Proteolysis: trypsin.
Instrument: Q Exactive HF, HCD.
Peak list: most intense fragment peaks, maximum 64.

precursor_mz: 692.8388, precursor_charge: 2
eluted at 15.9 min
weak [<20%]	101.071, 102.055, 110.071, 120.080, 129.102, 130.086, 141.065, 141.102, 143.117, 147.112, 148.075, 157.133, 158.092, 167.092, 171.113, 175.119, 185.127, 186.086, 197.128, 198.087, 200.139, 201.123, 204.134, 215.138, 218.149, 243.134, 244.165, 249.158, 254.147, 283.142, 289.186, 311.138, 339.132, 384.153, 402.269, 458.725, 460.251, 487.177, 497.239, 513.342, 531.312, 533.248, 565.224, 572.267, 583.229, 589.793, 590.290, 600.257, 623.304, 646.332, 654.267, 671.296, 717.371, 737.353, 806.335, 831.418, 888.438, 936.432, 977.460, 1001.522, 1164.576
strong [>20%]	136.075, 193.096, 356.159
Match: (cam)-YYLGNADEIAAK (90%)
Mods: carbamidomethylation on the N-terminus
Calculated monoisotopic mass: 1383.6670 Da
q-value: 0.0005
Residues the ladder does not order: none
Assignments: 102.055 Imm-E, 129.102 y1-H2O, 130.086 y1-NH3, 136.075 Imm-Y, 143.117 int LG-CO, 147.112 y1, 157.133 int IA-CO, 158.092 int NA-CO, 171.113 int LG, 185.127 int IA, 186.086 int NA, 193.096 a1, 200.139 y2-H2O, 201.123 y2-NH3, 215.138 int EI-CO, 218.149 y2, 243.134 int EI, 289.186 y3, 356.159 a2, 384.153 b2, 402.269 y4, 497.239 b3, 531.312 y5, 646.332 y6, 717.371 y7, 831.418 y8, 888.438 y9, 1001.522 y10, 1164.576 y11